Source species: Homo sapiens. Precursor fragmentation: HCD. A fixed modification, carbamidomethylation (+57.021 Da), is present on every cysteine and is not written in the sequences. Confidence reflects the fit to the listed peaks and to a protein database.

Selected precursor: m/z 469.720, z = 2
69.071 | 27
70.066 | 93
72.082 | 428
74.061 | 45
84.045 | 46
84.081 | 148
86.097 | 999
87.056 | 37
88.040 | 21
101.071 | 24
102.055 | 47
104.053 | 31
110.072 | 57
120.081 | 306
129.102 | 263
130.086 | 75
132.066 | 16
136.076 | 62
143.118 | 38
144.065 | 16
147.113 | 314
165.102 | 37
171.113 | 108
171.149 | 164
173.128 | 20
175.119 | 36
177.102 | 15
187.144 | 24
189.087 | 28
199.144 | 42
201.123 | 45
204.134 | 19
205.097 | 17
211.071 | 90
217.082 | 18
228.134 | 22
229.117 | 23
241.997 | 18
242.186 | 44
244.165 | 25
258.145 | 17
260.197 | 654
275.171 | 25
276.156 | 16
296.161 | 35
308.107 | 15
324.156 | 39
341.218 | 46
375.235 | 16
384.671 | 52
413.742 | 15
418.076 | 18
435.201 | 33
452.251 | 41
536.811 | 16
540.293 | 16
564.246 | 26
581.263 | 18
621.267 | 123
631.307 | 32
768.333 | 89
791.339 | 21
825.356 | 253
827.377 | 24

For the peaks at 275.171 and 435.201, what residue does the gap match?
A gap of 160.030 fits cysteine (C) with carbamidomethylation, residue mass 160.031.

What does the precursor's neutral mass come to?
Result 937.425 Da; calc: (m/z − 1.00728) × 2.

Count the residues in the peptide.
Its length is 9 residues.

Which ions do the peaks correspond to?
  147.113 y1 +K
  204.134 y2 +G
  275.171 y3 +A
  435.201 y4 +C
  564.246 y5 +Q[Deamidated]
  621.267 y6 +G
  768.333 y7 +F
  384.671 y7^2+
  825.356 y8 +G
  171.113 b2 +IG
  129.102 y1-H2O
  130.086 y1-NH3
  258.145 y3-NH3
  143.118 a2
  177.102 int(GF-CO)
  205.097 int(GF)
  84.081 imm(K-NH3)
  86.097 imm(L/I)
  120.081 imm(F)

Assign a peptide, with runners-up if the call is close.
IGFGQ[Deamidated]CAGK (highly likely, 90%)

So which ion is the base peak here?
Peak m/z 86.097 -> imm(L/I): the immonium ion of leucine or isoleucine.